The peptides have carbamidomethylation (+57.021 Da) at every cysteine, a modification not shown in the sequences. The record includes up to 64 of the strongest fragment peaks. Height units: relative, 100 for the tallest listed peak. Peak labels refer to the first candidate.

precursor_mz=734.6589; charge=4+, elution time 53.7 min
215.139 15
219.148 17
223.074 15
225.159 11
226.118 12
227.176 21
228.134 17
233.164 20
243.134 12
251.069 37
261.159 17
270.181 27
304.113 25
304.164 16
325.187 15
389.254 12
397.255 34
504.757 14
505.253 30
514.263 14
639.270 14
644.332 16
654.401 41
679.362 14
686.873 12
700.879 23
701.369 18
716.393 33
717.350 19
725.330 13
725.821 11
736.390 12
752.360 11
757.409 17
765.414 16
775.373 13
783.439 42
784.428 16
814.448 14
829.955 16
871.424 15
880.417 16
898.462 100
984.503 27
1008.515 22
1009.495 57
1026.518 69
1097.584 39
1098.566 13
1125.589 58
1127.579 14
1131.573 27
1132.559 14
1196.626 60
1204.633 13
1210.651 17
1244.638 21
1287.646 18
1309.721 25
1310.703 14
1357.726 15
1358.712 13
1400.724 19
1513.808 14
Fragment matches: 397.255 = y3 +HLK; 654.401 = y6 +GSI; 783.439 = y7 +E; 898.462 = y8 +D; 1026.518 = y9 +Q; 1125.589 = y10 +V; 1196.626 = y11 +A; 1309.721 = y12 +I; 270.181 = b3 +LGV; 716.393 = b7; 1287.646 = b12; 644.332 = b12^2; 1400.724 = b13 +I; 700.879 = b13^2; 1513.808 = b14 +I; 757.409 = b14^2; 765.414 = y7-18; 1008.515 = y9-18; 1009.495 = y9-17; 504.757 = y9-18^2; 505.253 = y9-17^2; 1204.633 = b23-18^2; 227.176 = int II; 228.134 = int VQ; 233.164 = int FL-28; 261.159 = int FL; 304.164 = int GVF
Peptide call: LGVFLDAQEADKIILIAVQDEGSIHLK
Match confidence: 0.99
Modified residues: none
Monoisotopic mass: 2934.6066 Da
Precursor error: -0.0 ppm
Share of listed intensity explained: 58%
Bonds covered: 13 of 26
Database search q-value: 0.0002

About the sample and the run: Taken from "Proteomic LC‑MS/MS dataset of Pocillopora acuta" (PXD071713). The sample under study is from Pocillopora acuta. Sample conditions: material: whole larvae (pool of 10); time: stage 4 settler. Protease for the digest: trypsin. Fragmentation: HCD; instrument: Q Exactive HF.